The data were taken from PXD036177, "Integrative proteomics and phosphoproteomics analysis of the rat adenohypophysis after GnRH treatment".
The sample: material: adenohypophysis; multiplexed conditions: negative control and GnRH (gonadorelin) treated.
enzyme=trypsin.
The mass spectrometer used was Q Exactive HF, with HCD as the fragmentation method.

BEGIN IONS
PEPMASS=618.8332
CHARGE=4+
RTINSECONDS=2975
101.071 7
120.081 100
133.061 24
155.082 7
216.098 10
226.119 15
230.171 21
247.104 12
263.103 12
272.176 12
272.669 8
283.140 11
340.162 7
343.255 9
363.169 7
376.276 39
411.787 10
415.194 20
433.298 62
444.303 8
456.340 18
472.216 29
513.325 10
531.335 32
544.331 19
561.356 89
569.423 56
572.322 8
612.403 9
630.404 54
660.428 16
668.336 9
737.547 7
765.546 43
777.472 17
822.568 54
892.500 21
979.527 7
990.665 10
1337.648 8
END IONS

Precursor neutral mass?
The neutral mass is 2471.304 Da, from (m/z − 1.00728) × 4.

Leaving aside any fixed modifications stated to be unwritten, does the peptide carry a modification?
Yes, modified as follows: a TMT 6/10/11-plex tag on the N-terminus and a TMT 6/10/11-plex tag on K18.

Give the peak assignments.
376.28: y1 +K[TMT6plex]
433.30: y2 +G
561.36: y3 +Q
660.43: y4 +V
444.30: b2 +[TMT6plex]-TL
531.34: b3 +S
630.40: b4 +V
777.47: b5 +F
892.50: b6 +D
979.53: b7 +S
1337.65: b10 +NED
544.33: y3-NH3
272.67: y3-NH3++
513.33: b3-H2O
216.10: internal TN
263.10: internal FD
363.17: internal TNF
101.07: Q immonium
120.08: F immonium
230.17: tag ion

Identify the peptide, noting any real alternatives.
  [TMT6plex]-TLSVFDSNEDITNFVQGK[TMT6plex]	99%

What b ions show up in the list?
b2, b3, b4, b5, b6, b7 and b10.